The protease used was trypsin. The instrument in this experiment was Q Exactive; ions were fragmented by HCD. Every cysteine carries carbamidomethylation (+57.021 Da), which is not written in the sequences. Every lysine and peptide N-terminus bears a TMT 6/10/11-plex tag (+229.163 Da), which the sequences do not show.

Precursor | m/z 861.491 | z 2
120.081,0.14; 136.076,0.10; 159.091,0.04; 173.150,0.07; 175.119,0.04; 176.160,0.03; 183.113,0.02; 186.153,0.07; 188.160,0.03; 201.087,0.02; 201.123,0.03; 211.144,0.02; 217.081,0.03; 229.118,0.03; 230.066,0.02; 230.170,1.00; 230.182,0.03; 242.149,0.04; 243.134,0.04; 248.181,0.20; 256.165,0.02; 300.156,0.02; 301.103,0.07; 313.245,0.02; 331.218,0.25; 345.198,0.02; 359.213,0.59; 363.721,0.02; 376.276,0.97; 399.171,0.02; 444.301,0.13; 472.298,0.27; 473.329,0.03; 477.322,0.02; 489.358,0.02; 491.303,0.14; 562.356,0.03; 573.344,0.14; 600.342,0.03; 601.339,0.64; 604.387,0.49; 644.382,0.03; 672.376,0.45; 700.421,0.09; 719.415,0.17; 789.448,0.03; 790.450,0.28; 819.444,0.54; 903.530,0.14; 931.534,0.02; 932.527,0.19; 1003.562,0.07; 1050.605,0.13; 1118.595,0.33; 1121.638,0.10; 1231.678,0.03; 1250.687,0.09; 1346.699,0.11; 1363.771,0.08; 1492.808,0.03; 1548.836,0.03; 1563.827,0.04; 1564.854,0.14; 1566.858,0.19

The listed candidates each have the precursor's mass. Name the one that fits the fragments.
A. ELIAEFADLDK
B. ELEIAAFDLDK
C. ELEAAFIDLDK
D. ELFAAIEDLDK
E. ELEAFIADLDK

E

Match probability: 0.99
Fragment ions: y1 = 376.276 | y2 = 491.303 | y3 = 604.387 | y4 = 719.415 | y5 = 790.450 | y6 = 903.530 | y7 = 1050.605 | y8 = 1121.638 | y9 = 1250.687 | y10 = 1363.771 | b1 = 359.213 | b2 = 472.298 | b3 = 601.339 | b4 = 672.376 | b5 = 819.444 | b6 = 932.527 | b7 = 1003.562 | b8 = 1118.595 | b9 = 1231.678 | b10 = 1346.699 | a1 = 331.218 | a2 = 444.301 | a3 = 573.344 | a4 = 644.382 | internal-EA = 201.087 | internal-DL-CO = 201.123 | internal-DL = 229.118 | internal-LE = 243.134 | internal-IAD = 300.156 | imm(F) = 120.081 | intact tag = 230.170